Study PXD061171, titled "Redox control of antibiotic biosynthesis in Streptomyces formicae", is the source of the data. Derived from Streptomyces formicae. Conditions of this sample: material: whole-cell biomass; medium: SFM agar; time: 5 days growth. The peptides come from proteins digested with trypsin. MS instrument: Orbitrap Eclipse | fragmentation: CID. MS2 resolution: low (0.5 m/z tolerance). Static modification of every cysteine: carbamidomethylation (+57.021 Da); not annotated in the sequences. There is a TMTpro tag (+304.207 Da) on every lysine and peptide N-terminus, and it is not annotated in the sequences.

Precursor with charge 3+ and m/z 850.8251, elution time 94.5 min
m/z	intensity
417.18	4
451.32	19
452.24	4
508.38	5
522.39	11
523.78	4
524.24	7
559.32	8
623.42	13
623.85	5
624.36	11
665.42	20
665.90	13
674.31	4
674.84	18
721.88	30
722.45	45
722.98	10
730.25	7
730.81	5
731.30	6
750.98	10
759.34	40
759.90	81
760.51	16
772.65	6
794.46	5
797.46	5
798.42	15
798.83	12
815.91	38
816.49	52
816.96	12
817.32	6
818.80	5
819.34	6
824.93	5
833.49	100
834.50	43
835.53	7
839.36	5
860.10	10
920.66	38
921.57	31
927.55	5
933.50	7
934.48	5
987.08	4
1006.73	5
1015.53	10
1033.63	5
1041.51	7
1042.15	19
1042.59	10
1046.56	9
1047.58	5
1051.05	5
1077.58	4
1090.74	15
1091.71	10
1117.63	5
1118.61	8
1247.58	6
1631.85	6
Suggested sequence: GLNNTEIAETLGLSPLTAK 99%
Modified residues: only the fixed ones | Explained intensity: 53% | Order not fixed by the main ion series: G1-E6, P15-L16
Peak annotations: 451.32 is y1 | 452.24 is y1 M+1 | 522.39 is y2 | 559.32 is b8^2 | 623.42 is y3 | 623.85 is b9^2 | 665.42 is b10-18^2 | 674.84 is b10^2 | 721.88 is b11-18^2 | 759.90 is b12^2 | 815.91 is b13^2 | 833.49 is y5 | 834.50 is y5 M+1 | 920.66 is y6 | 933.50 is b6 | 934.48 is b6 M+1 | 1015.53 is b17^2 or y7-18 | 1033.63 is y7 | 1046.56 is b7 | 1047.58 is b7 M+1 | 1090.74 is y8 | 1091.71 is y8 M+1 | 1117.63 is b8